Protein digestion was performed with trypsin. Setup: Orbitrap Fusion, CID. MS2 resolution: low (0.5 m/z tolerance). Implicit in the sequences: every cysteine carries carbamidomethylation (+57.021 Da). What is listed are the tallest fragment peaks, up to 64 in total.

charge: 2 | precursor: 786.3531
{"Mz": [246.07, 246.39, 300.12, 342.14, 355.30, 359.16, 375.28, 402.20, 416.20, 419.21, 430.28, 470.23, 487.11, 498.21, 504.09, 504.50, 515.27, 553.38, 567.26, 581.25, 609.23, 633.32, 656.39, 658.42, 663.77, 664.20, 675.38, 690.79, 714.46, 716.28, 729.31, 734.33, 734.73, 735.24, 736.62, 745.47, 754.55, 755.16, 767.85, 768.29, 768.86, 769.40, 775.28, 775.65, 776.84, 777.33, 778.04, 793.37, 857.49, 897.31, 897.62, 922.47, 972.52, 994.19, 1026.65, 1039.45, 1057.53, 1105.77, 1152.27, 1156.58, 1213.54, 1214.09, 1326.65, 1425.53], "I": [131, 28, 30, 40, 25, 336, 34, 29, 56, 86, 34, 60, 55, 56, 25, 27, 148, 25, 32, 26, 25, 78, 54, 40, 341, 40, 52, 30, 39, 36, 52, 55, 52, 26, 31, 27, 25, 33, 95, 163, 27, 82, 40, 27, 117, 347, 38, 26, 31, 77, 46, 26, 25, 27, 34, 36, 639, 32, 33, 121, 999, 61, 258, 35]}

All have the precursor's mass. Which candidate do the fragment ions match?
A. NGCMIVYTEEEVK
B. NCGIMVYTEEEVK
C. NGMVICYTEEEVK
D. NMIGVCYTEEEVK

D, NMIGVCYTEEEVK.

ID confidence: 0.99
Interpreted peaks: {"y_10": 1213.54, "y_8": 1057.53, "parent-H2O^2": 777.33, "y_11^2": 663.77, "b_3": 359.16, "y_11": 1326.65, "b_5": 515.27, "b_2": 246.07, "y_9": 1156.58, "y_5": 633.32, "b_5-NH3": 498.21, "b_4": 416.20, "y_6": 734.33, "b_6": 675.38, "y_12^2": 729.31, "b_3-NH3": 342.14, "y_6-H2O": 716.28, "y_8-H2O": 1039.45, "b_12": 1425.53, "y_3": 375.28, "b_8-NH3": 922.47}